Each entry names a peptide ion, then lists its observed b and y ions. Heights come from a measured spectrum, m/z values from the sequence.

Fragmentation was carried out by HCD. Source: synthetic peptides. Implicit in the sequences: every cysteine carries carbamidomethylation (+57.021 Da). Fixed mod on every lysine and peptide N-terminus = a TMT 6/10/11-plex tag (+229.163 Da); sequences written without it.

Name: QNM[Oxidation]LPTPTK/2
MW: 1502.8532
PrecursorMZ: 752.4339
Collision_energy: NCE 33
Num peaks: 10
358.229 31 b1
376.276 25 y1
472.272 19 b2
574.376 69 y3
619.307 25 b3
675.424 6 y4
732.391 31 b4
772.477 100 y5
885.561 12 y6
930.492 6 b6

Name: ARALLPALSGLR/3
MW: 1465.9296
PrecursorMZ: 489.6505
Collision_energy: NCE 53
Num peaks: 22
175.119 64 y1
229.158 100 b2 2+
264.676 20 b3 2+
288.203 4 y2
301.207 21 b1
321.218 17 b4 2+
345.224 7 y3
377.760 17 b5 2+
426.287 23 b6 2+
432.257 17 y4
457.308 13 b2
461.805 15 b7 2+
518.347 1 b8 2+
528.346 8 b3
545.341 10 y5
616.378 14 y6
641.430 7 b4
713.430 13 y7
754.514 5 b5
826.515 2 y8
922.604 3 b7
939.599 1 y9

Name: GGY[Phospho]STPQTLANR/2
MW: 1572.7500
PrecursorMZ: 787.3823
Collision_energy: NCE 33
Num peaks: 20
175.119 96 y1
287.192 46 b1
289.162 34 y2
344.213 17 b2
360.199 62 y3
473.283 31 y4
574.331 31 y5
587.243 23 b3
674.275 20 b4
702.389 7 y6
775.323 98 b5
799.442 100 y7
900.490 13 y8
987.522 14 y9
1000.434 25 b7
1101.482 5 b8
1214.566 11 b9
1285.603 11 b10
1287.573 14 y11
1399.646 26 b11

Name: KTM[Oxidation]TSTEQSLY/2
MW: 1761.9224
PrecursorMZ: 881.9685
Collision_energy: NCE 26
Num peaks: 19
182.081 2 y1
295.165 4 y2
382.197 1 y3
510.256 2 y4
512.299 3 b5 2+
562.823 5 b6 2+
587.428 4 b1
627.344 18 b7 2+
688.476 1 b2
691.374 52 b8 2+
734.890 100 b9 2+
791.432 81 b10 2+
835.511 2 b3
936.559 2 b4
1023.591 3 b5
1124.639 4 b6
1253.681 10 b7
1381.740 5 b8
1468.772 2 b9

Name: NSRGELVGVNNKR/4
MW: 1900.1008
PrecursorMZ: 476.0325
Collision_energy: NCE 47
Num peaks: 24
175.119 87 y1
266.692 5 y2 2+
294.177 20 b3 2+
322.688 5 b4 2+
344.213 28 b1
387.209 100 b5 2+
430.269 22 y5 2+
431.245 26 b2
443.751 40 b6 2+
458.780 37 y6 2+
493.285 19 b7 2+
508.314 35 y7 2+
521.796 73 b8 2+
564.856 14 y8 2+
571.330 15 b9 2+
628.351 22 b10 2+
629.377 12 y9 2+
657.888 14 y10 2+
685.373 9 b11 2+
773.410 14 b5
886.494 13 b6
916.553 10 y6
1015.621 5 y7
1042.584 10 b8

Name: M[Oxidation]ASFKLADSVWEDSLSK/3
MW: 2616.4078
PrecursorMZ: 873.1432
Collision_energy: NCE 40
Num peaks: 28
376.276 65 y1
377.206 10 b1
448.243 2 b2
463.308 86 y2
520.304 3 b5 2+
535.275 3 b3
576.392 29 y3
576.846 3 b6 2+
612.365 3 b7 2+
663.424 100 y4
669.878 22 b8 2+
713.394 16 b9 2+
762.928 4 b10 2+
778.451 52 y5
855.968 2 b11 2+
907.493 42 y6
968.543 3 y13 2+
978.003 3 b13 2+
1039.601 2 b5
1042.077 5 y14 2+
1085.593 8 y15 2+
1093.573 53 y7
1121.112 13 y16 2+
1192.641 12 y8
1279.673 37 y9
1394.700 8 y10
1465.737 12 y11
1578.821 7 y12

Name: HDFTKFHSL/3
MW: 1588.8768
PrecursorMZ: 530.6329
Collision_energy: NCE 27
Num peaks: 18
110.071 24 imm(H)
132.102 3 y1
219.134 15 y2
315.166 2 b3 2+
356.193 15 y3
367.229 3 b1
430.763 2 y5 2+
482.256 27 b2
503.261 6 y4
544.319 41 b5 2+
554.821 25 y7 2+
612.335 2 y8 2+
617.853 100 b6 2+
629.324 3 b3
686.382 27 b7 2+
729.898 2 b8 2+
730.372 3 b4
860.519 1 y5

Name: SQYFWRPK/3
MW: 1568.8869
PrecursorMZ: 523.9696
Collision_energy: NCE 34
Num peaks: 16
237.168 21 y2 2+
315.218 3 y3 2+
317.202 7 b1
376.276 15 y1
408.258 4 y4 2+
445.261 16 b2
473.328 100 y2
481.792 2 y5 2+
549.290 40 b6 2+
563.324 5 y6 2+
597.817 4 b7 2+
608.324 25 b3
627.353 7 y7 2+
629.430 1 y3
755.393 22 b4
941.472 4 b5

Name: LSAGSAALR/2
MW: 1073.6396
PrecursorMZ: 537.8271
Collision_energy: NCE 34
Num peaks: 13
175.119 100 y1
288.203 4 y2
323.188 3 y7 2+
343.254 54 b1
430.286 24 b2
501.323 11 b3
558.345 8 b4
574.331 14 y6
645.377 42 b5
716.414 51 b6
732.400 83 y8
787.451 99 b7
900.535 32 b8

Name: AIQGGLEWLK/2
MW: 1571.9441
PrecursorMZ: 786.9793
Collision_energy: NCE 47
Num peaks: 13
301.207 100 b1
376.276 37 y1
414.291 33 b2
489.360 15 y2
542.350 15 b3
599.371 8 b4
656.393 18 b5
675.439 8 y3
769.477 8 b6
804.482 2 y4
898.520 10 b7
1031.609 2 y7
1084.599 1 b8

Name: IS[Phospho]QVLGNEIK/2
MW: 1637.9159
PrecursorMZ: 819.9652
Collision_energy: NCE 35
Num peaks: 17
343.254 67 b1
376.276 100 y1
489.360 51 y2
510.253 9 b2
618.402 21 y3
638.311 5 b3
732.445 17 y4
737.380 24 b4
789.467 75 y5
850.464 11 b5
902.551 64 y6
907.485 3 b6
1001.619 21 y7
1021.528 3 b7
1129.678 21 y8
1150.571 4 b8
1263.655 4 b9